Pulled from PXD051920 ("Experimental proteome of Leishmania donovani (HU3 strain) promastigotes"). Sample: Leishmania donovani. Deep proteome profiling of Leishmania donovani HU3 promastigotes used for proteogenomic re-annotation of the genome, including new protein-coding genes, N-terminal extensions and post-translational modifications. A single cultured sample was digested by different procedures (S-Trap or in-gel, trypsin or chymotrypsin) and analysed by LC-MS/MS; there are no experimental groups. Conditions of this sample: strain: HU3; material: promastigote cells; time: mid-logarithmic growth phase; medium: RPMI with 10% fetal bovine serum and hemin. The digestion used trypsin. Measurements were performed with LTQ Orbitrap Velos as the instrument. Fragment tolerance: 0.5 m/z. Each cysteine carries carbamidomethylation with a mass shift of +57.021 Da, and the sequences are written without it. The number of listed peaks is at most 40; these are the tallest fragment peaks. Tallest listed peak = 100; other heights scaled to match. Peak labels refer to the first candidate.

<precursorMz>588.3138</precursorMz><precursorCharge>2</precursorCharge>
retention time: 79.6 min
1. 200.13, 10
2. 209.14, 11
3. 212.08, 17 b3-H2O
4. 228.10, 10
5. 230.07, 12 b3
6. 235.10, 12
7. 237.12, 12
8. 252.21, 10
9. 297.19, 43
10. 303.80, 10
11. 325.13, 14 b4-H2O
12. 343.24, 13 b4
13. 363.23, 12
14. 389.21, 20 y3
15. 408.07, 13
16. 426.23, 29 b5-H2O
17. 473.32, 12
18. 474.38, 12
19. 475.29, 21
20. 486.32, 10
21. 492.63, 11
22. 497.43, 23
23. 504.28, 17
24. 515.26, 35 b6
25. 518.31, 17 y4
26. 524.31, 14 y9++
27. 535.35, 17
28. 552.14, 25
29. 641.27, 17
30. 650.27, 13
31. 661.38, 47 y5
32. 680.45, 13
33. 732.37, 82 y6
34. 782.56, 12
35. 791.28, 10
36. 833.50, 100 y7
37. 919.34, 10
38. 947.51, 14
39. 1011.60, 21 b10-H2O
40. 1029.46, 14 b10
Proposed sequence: AGTLTAE[+14.0157]ELEK 0.85
Formula: C50H86N12O20
Theoretical neutral mass: 1174.6081 Da
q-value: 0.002
Precursor neutral mass: 1174.613 Da
Order not fixed by the main ion series: A1-G2, L9-E10